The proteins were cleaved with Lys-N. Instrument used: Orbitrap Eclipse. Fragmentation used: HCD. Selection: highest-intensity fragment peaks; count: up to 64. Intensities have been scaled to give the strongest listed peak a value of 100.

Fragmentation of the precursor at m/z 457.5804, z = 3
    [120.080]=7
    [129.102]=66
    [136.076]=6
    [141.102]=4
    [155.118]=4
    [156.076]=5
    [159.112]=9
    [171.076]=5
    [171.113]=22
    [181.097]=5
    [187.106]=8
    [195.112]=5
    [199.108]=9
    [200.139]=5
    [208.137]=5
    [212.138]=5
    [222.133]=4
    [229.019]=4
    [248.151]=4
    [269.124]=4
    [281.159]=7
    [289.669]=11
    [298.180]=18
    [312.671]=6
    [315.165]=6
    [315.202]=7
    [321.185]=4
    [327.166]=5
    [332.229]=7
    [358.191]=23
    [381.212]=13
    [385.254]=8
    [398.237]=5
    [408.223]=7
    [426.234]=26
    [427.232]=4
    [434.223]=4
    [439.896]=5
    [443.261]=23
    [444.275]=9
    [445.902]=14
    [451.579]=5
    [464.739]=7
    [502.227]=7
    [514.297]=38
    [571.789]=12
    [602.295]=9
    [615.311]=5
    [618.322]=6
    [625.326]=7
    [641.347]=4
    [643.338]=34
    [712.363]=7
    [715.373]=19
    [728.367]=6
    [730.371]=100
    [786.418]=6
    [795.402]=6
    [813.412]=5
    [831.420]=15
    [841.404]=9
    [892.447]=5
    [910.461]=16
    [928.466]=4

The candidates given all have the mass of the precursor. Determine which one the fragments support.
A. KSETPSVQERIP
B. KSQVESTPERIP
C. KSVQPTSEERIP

Choice C (KSVQPTSEERIP). Tally of matched b and y ions: 3 for A, 7 for B and 12 for C.

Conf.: 99%
Fragment ions: 159.112 int. SV-28 | 187.106 int. SV | 199.108 b2-17 | 222.133 b4(2+) | 312.671 b6-17(2+) | 315.165 int. SVQ | 315.202 b3 | 321.185 b6(2+) | 327.166 int. QPT | 385.254 y3 | 426.234 b4-17 | 443.261 b4 | 451.579 precursor-18(3+) | 464.739 y8(2+) | 502.227 int. SEER | 514.297 y4 | 571.789 b10(2+) | 625.326 y5-18 | 643.338 y5 | 712.363 y6-18 | 730.371 y6 | 813.412 y7-18 | 831.420 y7 | 910.461 y8-18 | 928.466 y8